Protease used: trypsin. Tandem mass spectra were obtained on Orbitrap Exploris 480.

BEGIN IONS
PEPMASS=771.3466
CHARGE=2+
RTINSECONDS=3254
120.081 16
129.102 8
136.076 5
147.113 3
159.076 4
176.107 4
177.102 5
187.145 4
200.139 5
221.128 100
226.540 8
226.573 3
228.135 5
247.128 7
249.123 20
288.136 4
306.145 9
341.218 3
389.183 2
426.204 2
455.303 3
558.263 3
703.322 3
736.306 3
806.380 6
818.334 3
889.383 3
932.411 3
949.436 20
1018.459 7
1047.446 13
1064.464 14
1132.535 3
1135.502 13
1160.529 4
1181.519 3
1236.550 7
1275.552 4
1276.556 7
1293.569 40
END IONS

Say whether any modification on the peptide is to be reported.
No reportable modification.

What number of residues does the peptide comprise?
14 amino acid residues.

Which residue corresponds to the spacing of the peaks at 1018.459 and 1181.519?
The gap equals 163.060 and corresponds to tyrosine (Y), which has a residue mass of 163.063.

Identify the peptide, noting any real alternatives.
TFGTADGRPDYNLD
Probability correct: 0.99

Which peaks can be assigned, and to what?
221.128 -> a2, 1293.569 -> y12, 249.123 -> b2, 949.436 -> y8, 120.081 -> F immonium, 1064.464 -> y9, 1047.446 -> y9-NH3, 1135.502 -> y10, 306.145 -> b3, 247.128 -> y2, 1236.550 -> y11, 1018.459 -> b10, 806.380 -> b8, 136.076 -> Y immonium, 200.139 -> internal NL-CO, 228.135 -> internal NL, 1275.552 -> y12-H2O, 159.076 -> internal GT, 288.136 -> b3-H2O, 932.411 -> y8-NH3, 1181.519 -> b11, 389.183 -> b4-H2O

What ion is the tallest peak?
Peak m/z 221.128 -> a2: the first 2 residues (TF), charge 1+, minus CO.

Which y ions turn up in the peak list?
y2, y8, y9, y10, y11 and y12.

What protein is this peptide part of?
ABC-type dipeptide transport system, periplasmic component (Ferpe_0409, H9UAK6), residues 351 to 364.